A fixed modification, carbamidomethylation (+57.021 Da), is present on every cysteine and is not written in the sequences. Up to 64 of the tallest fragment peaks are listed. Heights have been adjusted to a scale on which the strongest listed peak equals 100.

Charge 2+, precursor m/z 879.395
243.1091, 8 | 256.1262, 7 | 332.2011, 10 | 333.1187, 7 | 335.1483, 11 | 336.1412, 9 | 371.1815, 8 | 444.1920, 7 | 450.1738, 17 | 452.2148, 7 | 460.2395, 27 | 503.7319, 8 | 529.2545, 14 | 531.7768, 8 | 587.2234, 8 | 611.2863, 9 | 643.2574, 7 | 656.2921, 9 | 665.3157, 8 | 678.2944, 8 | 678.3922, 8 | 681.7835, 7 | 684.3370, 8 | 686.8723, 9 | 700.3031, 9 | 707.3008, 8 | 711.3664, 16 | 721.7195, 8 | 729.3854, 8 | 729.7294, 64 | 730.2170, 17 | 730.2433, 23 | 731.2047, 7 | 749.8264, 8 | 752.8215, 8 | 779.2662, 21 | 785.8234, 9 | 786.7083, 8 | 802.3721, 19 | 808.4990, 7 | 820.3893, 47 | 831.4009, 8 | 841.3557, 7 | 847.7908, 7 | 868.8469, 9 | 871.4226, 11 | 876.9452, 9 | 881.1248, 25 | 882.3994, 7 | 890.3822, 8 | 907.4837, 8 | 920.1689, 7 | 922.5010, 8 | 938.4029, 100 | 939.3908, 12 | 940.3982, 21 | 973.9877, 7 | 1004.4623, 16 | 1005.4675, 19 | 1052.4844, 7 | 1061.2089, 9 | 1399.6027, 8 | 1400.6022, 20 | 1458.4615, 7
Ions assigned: y2 335.15 | y3 450.17 | y5 678.29 | y6 841.36 | y7 938.40 | y11 1399.60 | y11++ 700.30 | y12++ 749.83 | b5 460.24 | b7 707.30 | b8 820.39 | b6-H2O 529.25 | b8-H2O 802.37
Assignment: TSAVTSCLPYDIDCR, 0.99
Cleavages seen: 9 of 14 | Protein: Myo-inositol-1-phosphate synthase GAPDH-like domain-containing protein (NEF87_002820, A0ABY6HSZ8) | Taxon: Candidatus Lokiarchaeum | Order taken from the database: T1-A3, S6-C7, D11-I12, C14-R15

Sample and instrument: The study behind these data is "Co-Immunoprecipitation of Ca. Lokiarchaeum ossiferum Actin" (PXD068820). This one is from Candidatus Lokiarchaeum ossiferum. Recorded for this sample: material: formaldehyde-crosslinked cell lysate; treatment: anti-Lokiactin antibody pull-down; extract: immunoprecipitation, on-bead digest. Proteolytic enzyme: trypsin. What were the spectra measured on? timsTOF HT.